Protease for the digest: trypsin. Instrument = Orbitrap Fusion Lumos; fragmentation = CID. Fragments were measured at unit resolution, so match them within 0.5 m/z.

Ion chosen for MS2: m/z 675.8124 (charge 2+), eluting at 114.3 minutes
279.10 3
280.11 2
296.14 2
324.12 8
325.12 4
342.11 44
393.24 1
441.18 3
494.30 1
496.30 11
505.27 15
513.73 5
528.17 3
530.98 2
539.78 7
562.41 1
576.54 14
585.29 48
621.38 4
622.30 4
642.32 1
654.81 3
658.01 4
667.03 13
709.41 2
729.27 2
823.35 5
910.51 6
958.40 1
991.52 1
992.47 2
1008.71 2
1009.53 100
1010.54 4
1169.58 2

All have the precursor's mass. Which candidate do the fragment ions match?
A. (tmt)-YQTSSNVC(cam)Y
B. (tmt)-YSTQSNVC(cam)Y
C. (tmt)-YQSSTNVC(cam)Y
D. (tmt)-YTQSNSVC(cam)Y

D fits best.

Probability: 99%
Fragment annotation: 342.11 [y2 +C(cam)Y], 441.18 [y3 +V], 528.17 [y4 +S], 729.27 [y6 +SN], 393.24 [b1 +(tmt)-Y], 494.30 [b2 +T], 622.30 [b3 +Q], 709.41 [b4 +S], 823.35 [b5 +N], 910.51 [b6 +S], 1009.53 [b7 +V], 1169.58 [b8 +C(cam)], 324.12 [y2-H2O], 991.52 [b7-H2O], 992.47 [b7-NH3], 667.03 [parent-H2O++], 1010.54 [b7 iso1]